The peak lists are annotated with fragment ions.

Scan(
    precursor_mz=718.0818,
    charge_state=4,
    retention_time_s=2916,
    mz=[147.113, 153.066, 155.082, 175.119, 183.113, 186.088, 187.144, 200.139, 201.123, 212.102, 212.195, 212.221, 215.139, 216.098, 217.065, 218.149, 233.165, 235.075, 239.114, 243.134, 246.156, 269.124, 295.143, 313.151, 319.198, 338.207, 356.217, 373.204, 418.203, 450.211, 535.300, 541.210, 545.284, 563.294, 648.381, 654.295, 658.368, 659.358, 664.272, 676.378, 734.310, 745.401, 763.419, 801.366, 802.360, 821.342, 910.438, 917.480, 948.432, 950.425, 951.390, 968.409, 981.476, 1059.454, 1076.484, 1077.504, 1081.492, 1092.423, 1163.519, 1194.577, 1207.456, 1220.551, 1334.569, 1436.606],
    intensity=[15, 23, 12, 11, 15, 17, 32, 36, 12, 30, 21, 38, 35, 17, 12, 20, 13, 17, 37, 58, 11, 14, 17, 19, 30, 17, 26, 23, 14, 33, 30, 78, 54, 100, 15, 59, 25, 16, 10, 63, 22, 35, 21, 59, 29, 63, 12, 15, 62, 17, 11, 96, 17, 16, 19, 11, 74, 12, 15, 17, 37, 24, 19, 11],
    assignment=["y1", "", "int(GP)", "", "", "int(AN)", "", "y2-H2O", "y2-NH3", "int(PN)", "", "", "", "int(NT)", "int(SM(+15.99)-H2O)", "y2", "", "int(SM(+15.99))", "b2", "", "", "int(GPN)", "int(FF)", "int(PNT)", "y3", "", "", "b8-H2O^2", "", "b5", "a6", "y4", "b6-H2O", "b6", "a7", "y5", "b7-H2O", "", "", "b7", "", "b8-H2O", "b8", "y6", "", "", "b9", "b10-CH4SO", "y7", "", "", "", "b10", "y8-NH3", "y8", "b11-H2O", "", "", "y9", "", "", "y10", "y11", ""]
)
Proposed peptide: HTGPGILSM(+15.99)ANAGPNTNGSQFFIC(+119.00)TAK (90%)
Modified residues: oxidation on M9 and cysteinylation on C24; Error: -0.4 ppm; Backbone bonds with an ion: 18 of 26; Protein: Peptidyl-prolyl cis-trans isomerase A (PPIA, P62937); Position in protein: 92-118

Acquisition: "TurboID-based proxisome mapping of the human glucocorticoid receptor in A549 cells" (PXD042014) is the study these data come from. The sample comes from Homo sapiens. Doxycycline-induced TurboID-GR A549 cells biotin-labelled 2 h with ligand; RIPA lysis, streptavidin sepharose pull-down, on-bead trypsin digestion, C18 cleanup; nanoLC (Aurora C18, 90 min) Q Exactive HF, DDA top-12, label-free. Digestion protease: trypsin. MS instrument: Q Exactive HF | fragmentation: HCD.